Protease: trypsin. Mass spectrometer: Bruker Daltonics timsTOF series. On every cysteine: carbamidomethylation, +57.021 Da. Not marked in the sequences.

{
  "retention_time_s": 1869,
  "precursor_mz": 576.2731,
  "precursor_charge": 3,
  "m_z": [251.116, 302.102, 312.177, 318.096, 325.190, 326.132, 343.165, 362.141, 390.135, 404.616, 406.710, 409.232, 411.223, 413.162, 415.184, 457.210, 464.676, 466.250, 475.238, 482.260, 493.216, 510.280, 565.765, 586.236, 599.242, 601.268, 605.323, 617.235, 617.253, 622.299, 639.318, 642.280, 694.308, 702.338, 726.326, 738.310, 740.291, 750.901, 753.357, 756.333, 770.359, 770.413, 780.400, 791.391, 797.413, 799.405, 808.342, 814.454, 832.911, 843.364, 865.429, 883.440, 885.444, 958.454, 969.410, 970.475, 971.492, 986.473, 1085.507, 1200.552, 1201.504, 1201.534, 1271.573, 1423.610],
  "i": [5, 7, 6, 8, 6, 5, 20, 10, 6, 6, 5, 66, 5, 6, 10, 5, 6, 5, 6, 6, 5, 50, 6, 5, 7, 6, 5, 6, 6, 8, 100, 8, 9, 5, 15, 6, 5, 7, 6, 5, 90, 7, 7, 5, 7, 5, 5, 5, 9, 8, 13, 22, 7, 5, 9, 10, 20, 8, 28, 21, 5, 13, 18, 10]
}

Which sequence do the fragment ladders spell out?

Precursor m/z = 576.2731, charge = 3+, neutral mass = 1725.797 Da.

From the C-terminus, the y series, with water plus one proton (19.018) as its origin:
y2 312.177: +293.159 = a gap that fits H + R (order open)
y3 409.232: +97.055 = P
y4 510.280: +101.048 = T
y5 639.318: +129.038 = E
y6 770.359: +131.041 = M
y7 883.440: +113.081 = L/I
y8 970.475: +87.035 = S
y9 1085.507: +115.032 = D
y10 1200.552: +115.045 = D
y11 1271.573: +71.021 = A
Taking the last y ion from MH+ leaves 455.23 = an unresolved gap

What the steps support is (455.23 Da)ADDSLMETP(293.159 Da); they leave the rest open. Read L as L or I.

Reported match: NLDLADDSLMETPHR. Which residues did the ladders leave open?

NLDL accounts for the 455.23 gap (calc. 455.238).
HR accounts for the 293.159 gap (calc. 293.160).
The whole peptide comes to 1725.799 Da, against 1725.797 measured.

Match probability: 0.99
What each peak is: 312.18 is y2+, 318.10 is int DDS, 326.13 is b3-NH3+, 343.17 is b3+, 362.14 is int MET, 409.23 is y3+, 415.18 is int DLAD, 510.28 is y4+, 622.30 is y5-NH3+, 639.32 is y5+, 770.36 is y6+, 865.43 is y7-H2O+, 883.44 is y7+, 970.48 is y8+, 1085.51 is y9+, 1200.55 is y10+, 1271.57 is y11+